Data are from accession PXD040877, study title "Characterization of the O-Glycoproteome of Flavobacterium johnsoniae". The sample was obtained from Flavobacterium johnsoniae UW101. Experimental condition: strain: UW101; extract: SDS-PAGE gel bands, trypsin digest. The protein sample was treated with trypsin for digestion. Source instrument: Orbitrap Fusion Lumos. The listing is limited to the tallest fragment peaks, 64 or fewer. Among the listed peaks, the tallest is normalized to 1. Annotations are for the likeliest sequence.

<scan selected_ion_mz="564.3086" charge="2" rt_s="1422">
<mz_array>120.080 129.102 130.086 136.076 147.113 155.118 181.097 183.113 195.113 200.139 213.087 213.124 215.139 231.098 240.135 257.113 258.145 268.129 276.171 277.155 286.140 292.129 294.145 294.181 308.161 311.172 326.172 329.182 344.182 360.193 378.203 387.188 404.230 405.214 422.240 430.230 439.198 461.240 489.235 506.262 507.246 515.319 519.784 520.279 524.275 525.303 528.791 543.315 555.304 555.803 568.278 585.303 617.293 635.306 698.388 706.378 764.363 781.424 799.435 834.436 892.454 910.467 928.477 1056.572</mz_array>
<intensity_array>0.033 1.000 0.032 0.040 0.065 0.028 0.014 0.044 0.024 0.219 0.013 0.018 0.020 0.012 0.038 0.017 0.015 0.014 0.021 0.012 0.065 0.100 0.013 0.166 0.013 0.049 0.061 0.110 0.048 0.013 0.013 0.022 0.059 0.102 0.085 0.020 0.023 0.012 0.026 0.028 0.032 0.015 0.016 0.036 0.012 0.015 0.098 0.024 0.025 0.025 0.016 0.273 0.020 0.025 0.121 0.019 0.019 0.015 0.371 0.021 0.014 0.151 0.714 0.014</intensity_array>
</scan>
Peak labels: 147.113: y1 +K, 294.181: y2 +F, 422.240: y3 +Q, 585.303: y4 +Y, 698.388: y5 +I, 799.435: y6 +T, 928.477: y7 +E, 1056.572: y8 +K, 528.791: y8++, 200.139: b2 +AK, 329.182: b3 +E, 430.230: b4 +T, 543.315: b5 +I, 706.378: b6 +Y, 834.436: b7 +Q, 129.102: y1-H2O, 130.086: y1-NH3, 276.171: y2-H2O, 277.155: y2-NH3, 404.230: y3-H2O, 405.214: y3-NH3, 568.278: y4-NH3, 781.424: y6-H2O, 910.467: y7-H2O, 519.784: y8-H2O++, 520.279: y8-NH3++, 183.113: b2-NH3, 311.172: b3-H2O, 525.303: b5-H2O, 515.319: a5, 555.304: prec-H2O++, 213.087: int(ET-H2O), 215.139: int(TI), 231.098: int(ET), 240.135: int(KE-H2O), 258.145: int(KE), 292.129: int(YQ), 326.172: int(ETI-H2O), 344.182: int(ETI), 360.193: int(TIY-H2O), 378.203: int(TIY), 439.198: int(YQF), 506.262: int(TIYQ), 507.246: int(ETIY), 120.080: immonium F, 136.076: immonium Y, 555.803: prec-H2O++ iso1
Proposed peptide: AKETIYQFK, 99%
Theoretical neutral mass: 1126.6023 Da | Precursor mass error: +0.3 ppm | Bond coverage: 8 of 8 | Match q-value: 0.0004 | Species: Flavobacterium johnsoniae | Termini: one end was not made by the enzyme